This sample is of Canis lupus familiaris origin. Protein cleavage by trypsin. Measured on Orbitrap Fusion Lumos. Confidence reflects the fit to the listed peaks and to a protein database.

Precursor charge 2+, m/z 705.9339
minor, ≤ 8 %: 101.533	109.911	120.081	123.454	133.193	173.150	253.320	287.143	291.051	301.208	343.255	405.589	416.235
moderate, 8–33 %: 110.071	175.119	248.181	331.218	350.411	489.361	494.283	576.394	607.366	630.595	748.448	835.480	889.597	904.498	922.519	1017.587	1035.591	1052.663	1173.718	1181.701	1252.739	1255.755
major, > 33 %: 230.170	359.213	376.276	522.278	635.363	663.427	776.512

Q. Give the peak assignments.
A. tag ion (230.170); a1 (331.218); b1 (359.213); y1 (376.276); y2 (489.361); a2 (494.283); b2 (522.278); y3 (576.394); a3 (607.366); b3 (635.363); y4 (663.427); b4 (748.448); y5 (776.512); b5 (835.480); y6 (889.597); b6-H2O (904.498); b6 (922.519); b7-H2O (1017.587); b7 (1035.591); y7 (1052.663)

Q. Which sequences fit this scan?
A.
- (tmt)-EYILSSLK(tmt) (confidence 99%)

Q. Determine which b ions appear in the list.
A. b1, b2, b3, b4, b5, b6 and b7.

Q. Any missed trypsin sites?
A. The peptide contains none.

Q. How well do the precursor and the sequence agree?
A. The calculated value is m/z 705.9341, and the resulting error is -0.2 ppm.